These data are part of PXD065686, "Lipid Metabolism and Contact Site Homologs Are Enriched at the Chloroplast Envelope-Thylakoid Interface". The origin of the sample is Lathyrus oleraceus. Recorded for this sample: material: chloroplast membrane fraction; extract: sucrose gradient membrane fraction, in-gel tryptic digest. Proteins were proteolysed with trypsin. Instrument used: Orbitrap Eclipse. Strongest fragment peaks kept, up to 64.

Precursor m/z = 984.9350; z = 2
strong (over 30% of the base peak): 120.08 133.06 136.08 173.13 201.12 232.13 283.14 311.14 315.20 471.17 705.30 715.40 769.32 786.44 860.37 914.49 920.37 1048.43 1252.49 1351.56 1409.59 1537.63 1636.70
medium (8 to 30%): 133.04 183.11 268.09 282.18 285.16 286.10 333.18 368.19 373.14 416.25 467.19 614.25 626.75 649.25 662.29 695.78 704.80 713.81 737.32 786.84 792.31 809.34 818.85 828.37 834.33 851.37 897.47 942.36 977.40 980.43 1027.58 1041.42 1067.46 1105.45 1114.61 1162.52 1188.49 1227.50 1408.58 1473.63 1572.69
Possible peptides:
#1 FYC(+57.02)SPHQGAGM(+15.99)VGQ(+0.98)VTVN	0.99
Formula: C84H125N23O28S2
Precursor mass error: +2.5 ppm
Matched intensity: 60%
Bond coverage: 14 of 17
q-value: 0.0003
From protein: Plastocyanin, chloroplastic (PETE, P16002)
Species: Pisum sativum
Assignments: 120.08 (imm(F)) | 133.04 (imm(C(cam))) | 133.06 (y1) | 136.08 (imm(Y)) | 173.13 (internal-VT-CO) | 183.11 (internal-VT-H2O) | 201.12 (internal-VT) | 232.13 (y2) | 283.14 (a2) | 311.14 (b2) | 333.18 (y3) | 471.17 (b3) | 626.75 (b11++) | 695.78 (b13-H2O++) | 704.80 (b13++) | 705.30 (b13++ isotope) | 769.32 (b14++) | 792.31 (b6) | 818.85 (b15++) | 860.37 (b16-H2O++) | 920.37 (b7) | 977.40 (b8) | 1048.43 (b9) | 1105.45 (b10) | 1188.49 (b11-CH4SO) | 1252.49 (b11) | 1351.56 (b12) | 1408.58 (b13) | 1409.59 (b13 isotope) | 1473.63 (b14-CH4SO) | 1537.63 (b14) | 1572.69 (b15-CH4SO) | 1636.70 (b15)